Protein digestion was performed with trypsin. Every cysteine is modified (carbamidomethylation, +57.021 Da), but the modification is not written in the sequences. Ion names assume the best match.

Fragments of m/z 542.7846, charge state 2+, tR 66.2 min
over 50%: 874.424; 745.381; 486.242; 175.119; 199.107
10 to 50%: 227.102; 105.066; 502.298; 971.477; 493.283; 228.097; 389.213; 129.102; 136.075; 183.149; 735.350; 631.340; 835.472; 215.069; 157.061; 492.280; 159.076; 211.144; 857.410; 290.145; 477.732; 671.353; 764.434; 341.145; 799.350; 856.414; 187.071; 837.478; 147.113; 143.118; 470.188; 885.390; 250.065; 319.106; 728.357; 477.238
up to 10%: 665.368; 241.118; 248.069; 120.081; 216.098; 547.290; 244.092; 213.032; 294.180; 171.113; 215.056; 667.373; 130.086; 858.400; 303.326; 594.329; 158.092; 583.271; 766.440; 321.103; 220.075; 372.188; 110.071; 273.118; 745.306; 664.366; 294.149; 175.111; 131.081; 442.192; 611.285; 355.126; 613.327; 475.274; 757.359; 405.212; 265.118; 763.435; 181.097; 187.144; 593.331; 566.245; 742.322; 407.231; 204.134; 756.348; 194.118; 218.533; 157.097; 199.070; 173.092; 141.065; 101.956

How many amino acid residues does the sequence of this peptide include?
Length: 9 residues.

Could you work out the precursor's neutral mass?
Result 1083.555 Da; calc: (m/z − 1.00728) × 2.

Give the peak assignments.
175.119 y1 +R; 290.145 y2 +D; 389.213 y3 +V; 502.298 y4 +L; 631.340 y5 +E; 745.381 y6 +N; 874.424 y7 +E; 971.477 y8 +P; 486.242 y8++; 211.144 b2 +LP; 583.271 b5 +ENE; 158.092 y1-NH3; 273.118 y2-NH3; 372.188 y3-NH3; 613.327 y5-H2O; 728.357 y6-NH3; 856.414 y7-H2O; 477.238 y8-H2O++; 477.732 y8-NH3++; 566.245 b5-NH3; 183.149 a2; 199.107 int. PE-CO; 216.098 int. EN-CO; 227.102 int. PE; 244.092 int. EN; 341.145 int. PEN; 470.188 int. PENE

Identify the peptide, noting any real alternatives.
* LPENELVDR (95%)

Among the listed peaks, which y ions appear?
y1, y2, y3, y4, y5, y6, y7 and y8.

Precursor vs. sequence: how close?
Taking 542.7853 as the calculated m/z, the error equals -1.3 ppm.

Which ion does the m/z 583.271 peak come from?
Peak m/z 583.271 -> b5: the first 5 residues (LPENE), charge 1+.

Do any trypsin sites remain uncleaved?
No site was missed.